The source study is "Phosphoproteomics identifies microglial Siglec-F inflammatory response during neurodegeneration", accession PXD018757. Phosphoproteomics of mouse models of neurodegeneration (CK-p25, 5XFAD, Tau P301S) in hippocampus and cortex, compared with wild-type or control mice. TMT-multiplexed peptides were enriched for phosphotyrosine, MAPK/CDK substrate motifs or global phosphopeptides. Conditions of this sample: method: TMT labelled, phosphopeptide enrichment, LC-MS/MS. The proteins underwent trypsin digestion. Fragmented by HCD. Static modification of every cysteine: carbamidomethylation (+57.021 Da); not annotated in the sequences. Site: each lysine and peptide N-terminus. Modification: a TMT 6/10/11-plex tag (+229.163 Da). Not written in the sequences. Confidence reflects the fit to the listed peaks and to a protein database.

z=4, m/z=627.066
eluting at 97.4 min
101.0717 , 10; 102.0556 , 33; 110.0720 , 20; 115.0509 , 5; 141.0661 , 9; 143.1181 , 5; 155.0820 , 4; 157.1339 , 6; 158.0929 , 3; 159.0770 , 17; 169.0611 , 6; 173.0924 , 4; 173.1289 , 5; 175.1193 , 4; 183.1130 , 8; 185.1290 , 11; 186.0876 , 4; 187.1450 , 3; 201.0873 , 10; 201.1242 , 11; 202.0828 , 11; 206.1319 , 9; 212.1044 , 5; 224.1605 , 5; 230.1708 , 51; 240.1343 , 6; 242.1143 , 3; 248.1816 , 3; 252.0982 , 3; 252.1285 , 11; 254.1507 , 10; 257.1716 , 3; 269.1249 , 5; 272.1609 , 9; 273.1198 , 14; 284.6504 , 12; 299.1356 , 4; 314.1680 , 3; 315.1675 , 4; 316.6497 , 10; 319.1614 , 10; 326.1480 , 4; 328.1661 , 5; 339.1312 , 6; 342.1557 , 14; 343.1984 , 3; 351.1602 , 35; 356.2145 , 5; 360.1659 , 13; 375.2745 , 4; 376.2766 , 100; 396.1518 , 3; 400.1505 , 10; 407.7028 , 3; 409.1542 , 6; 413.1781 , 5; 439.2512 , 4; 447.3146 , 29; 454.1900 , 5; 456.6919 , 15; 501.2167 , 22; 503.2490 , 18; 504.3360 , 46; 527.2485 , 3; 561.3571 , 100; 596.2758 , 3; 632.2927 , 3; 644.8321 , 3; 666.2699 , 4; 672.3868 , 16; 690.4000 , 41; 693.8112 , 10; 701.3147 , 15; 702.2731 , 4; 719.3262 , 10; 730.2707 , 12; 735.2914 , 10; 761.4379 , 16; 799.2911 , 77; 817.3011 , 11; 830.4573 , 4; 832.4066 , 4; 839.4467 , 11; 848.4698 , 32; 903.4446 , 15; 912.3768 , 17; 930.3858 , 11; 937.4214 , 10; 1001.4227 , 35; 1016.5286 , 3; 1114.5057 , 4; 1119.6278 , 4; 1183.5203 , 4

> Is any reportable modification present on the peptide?
Yes, record phosphorylation on S2 and oxidation on M3.

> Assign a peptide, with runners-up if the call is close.
- GS(+79.97)M(+15.99)ESLALSNATGLSAEGGAK (99%)

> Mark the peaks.
immonium E 102.06, internal GG 115.05, internal TG-H2O 141.07, internal AT-H2O 155.08, internal LA-CO 157.13, internal NA-CO 158.09, internal TG 159.08, internal AT 173.09, internal SL-CO 173.13, internal SL-H2O 183.11, internal LA 185.13, internal NA 186.09, internal AE 201.09, internal SL 201.12, internal SN 202.08, y2(2+) 224.16, tag ion 230.17, internal SLA-H2O 254.15, internal SLA 272.16, internal SNA 273.12, internal LSN 315.17, internal ATGL 343.20, b2-H3PO4 356.21, y1 376.28, y2 447.31, b2 454.19, b3-H3PO4 503.25, y3 504.34, y4 561.36, b4-H3PO4 632.29, b4-CH4SO 666.27, y5-H2O 672.39, y5 690.40, a4 702.27, b5-H3PO4 719.33, b4 730.27, y6 761.44, b5-H2O 799.29, b5 817.30, y7-H2O 830.46, b6-H3PO4 832.41, y7 848.47, b7-H3PO4 903.44, b6-H2O 912.38, b6 930.39, b7-CH4SO 937.42, b7 1001.42, b8-H3PO4 1016.53, b8 1114.51, y10 1119.63, b9-H2O 1183.52

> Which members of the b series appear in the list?
b2, b4, b5, b6, b7 and b8.

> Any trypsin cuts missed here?
No missed sites.

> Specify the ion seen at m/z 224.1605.
m/z 224.1605 = y2(2+); the last 2 residues (AK), charge 2+.

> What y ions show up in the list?
y1, y2, y3, y4, y5, y6, y7 and y10.